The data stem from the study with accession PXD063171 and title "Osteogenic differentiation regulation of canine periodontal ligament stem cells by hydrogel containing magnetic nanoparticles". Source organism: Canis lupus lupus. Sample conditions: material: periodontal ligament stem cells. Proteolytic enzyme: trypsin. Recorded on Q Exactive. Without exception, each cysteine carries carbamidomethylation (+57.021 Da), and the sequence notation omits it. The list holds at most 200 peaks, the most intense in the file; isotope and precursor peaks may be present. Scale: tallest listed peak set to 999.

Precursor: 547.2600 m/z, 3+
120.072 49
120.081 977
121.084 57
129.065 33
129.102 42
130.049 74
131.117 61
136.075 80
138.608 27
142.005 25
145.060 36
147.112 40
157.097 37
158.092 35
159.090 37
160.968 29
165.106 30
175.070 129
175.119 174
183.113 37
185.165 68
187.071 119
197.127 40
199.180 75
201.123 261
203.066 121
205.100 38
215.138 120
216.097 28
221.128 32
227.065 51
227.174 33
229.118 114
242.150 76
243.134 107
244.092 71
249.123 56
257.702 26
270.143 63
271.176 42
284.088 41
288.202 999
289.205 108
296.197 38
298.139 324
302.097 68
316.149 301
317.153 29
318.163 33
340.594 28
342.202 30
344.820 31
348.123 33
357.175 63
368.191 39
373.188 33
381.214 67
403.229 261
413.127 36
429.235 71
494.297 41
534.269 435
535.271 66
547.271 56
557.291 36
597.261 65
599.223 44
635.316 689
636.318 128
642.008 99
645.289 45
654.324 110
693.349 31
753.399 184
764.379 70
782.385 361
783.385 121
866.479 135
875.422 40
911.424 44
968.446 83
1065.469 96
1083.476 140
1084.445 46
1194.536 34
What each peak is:
  120.08 imm F
  121.08 imm F M+1
  158.09 y1-NH3
  175.07 a2
  175.12 y1
  183.11 internal SL-H2O
  187.07 internal GE
  199.18 internal LL-CO
  201.12 internal SL
  203.07 b2
  216.10 internal QD-CO
  221.13 internal FT-CO
  227.17 internal LL
  229.12 internal DL
  242.15 internal LQ
  244.09 internal QD
  249.12 internal FT
  271.18 y2-NH3
  284.09 internal DGE-H2O
  288.20 y2
  289.21 y2 M+1
  298.14 b3-H2O
  302.10 internal DGE
  316.15 b3
  317.15 b3 M+1
  318.16 y5++
  348.12 internal TMD
  357.18 internal LQD
  403.23 y3
  429.24 b4
  534.27 y4
  535.27 y4 M+1
  557.29 b5
  597.26 y10-H2O++
  635.32 y5
  636.32 y5 M+1
  764.38 y6-H2O
  782.39 y6
  783.39 y6 M+1
  911.42 y7
  968.45 y8
  1065.47 y9-H2O
  1083.48 y9
Proposed sequence: DSLLQDGEFTMDLR (0.99)
Modified residues: none
Theoretical neutral mass: 1638.7559 Da
Mass error: +1.4 ppm
Explained intensity: 76%
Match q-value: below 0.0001
Protein: Profilin (PFN1, A0A8C0PGH0)
Order not shown by the fragments: D1-S2